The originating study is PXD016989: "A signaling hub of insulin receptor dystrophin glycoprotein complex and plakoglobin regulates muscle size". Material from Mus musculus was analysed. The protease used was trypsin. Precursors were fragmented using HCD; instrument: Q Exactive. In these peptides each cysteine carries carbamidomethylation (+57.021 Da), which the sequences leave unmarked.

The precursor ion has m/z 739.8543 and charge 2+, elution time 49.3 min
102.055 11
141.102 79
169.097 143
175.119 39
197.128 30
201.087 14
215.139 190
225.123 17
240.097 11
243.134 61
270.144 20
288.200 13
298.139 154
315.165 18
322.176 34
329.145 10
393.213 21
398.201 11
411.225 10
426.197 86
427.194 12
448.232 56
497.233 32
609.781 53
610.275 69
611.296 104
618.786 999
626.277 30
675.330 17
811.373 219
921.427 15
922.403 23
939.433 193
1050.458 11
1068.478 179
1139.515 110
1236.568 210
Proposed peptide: ELPAEQAEYCIR, probability 99%
Chemical formula: C63H99N17O22S; Monoisotopic mass: 1477.6871 Da; Matched intensity: 97%; Protein: Alpha-actinin-3 (Actn3, O88990); Taxon: Mus musculus
Explained peaks: y(1) +R = 175.119; y(2) +I = 288.200; y(3) +C = 448.232; y(4) +Y = 611.296; y(6) +AE = 811.373; y(7) +Q = 939.433; y(8) +E = 1068.478; y(9) +A = 1139.515; y(10) +P = 1236.568; y(10)^2 = 618.786; y(11)^2 +L = 675.330; b(2) +EL = 243.134; b(4) +PA = 411.225; y(7)-H2O = 921.427; y(7)-NH3 = 922.403; y(8)-H2O = 1050.458; y(10)-H2O^2 = 609.781; y(10)-NH3^2 = 610.275; b(2)-H2O = 225.123; b(3)-H2O = 322.176; b(4)-H2O = 393.213; a(1) = 102.055; a(2) = 215.139; PA-CO internal = 141.102; PA internal = 169.097; AE internal = 201.087; PAE internal = 298.139; AEQ internal = 329.145; PAEQ internal = 426.197; PAEQA internal = 497.233; PAEQAE internal = 626.277